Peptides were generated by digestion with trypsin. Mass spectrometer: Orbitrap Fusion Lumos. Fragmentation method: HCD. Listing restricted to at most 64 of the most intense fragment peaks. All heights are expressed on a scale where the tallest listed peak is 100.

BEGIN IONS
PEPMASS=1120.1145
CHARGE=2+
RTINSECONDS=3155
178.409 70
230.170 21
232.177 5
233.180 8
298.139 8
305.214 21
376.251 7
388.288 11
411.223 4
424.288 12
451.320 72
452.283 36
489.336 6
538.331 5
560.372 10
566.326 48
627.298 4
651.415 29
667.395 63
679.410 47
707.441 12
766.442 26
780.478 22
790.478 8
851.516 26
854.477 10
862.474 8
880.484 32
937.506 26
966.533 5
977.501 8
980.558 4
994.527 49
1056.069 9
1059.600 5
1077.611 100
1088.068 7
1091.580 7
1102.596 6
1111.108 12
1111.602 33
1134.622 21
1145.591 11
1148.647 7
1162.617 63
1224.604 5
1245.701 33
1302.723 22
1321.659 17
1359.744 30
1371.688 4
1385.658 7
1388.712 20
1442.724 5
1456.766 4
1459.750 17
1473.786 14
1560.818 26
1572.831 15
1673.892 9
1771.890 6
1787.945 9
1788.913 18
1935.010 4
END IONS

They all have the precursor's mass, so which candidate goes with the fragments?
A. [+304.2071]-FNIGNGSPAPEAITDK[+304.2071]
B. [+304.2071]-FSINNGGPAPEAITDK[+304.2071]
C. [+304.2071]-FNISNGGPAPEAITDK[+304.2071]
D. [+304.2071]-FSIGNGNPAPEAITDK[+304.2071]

Candidate C: [+304.2071]-FNISNGGPAPEAITDK[+304.2071]. Matched ions (b and y): 21 for A, 24 for B, 27 for C and 20 for D.

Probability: 0.99
Fragment ions: [(451.32, "y1"), (667.40, "y3"), (780.48, "y4"), (851.52, "y5"), (980.56, "y6"), (1077.61, "y7"), (1148.65, "y8"), (1245.70, "y9"), (1302.72, "y10"), (1359.74, "y11"), (1473.79, "y12"), (1560.82, "y13"), (1787.95, "y15"), (452.28, "b1"), (566.33, "b2"), (679.41, "b3"), (766.44, "b4"), (880.48, "b5"), (937.51, "b6"), (994.53, "b7"), (1091.58, "b8"), (1162.62, "b9"), (1388.71, "b11"), (1459.75, "b12"), (1572.83, "b13"), (1673.89, "b14"), (1788.91, "b15"), (1059.60, "y7-H2O"), (1456.77, "y12-NH3"), (862.47, "b5-H2O"), (977.50, "b7-NH3"), (1145.59, "b9-NH3"), (1371.69, "b11-NH3"), (1442.72, "b12-NH3"), (1771.89, "b15-NH3"), (424.29, "a1"), (538.33, "a2"), (651.42, "a3"), (966.53, "a7"), (1134.62, "a9"), (1111.11, "precursor-H2O++"), (1111.60, "precursor-NH3++"), (298.14, "int(APE)"), (411.22, "int(PEAI)"), (627.30, "int(PEAITD)"), (305.21, "cleaved tag")]